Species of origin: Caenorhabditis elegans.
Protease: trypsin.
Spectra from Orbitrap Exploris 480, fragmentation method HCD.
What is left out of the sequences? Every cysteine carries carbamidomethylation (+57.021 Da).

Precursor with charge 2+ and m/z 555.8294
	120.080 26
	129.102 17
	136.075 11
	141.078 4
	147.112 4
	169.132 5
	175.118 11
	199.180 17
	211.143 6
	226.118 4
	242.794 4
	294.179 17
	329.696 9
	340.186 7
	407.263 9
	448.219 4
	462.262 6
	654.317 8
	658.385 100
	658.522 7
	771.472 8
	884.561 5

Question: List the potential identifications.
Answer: EPLIPVSSLR (0.99)

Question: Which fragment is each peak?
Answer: y1 = 175.118, y4 = 462.262, y6 = 658.385, y6²⁺ = 329.696, y7 = 771.472, y8 = 884.561, b3 = 340.186, internal PL = 211.143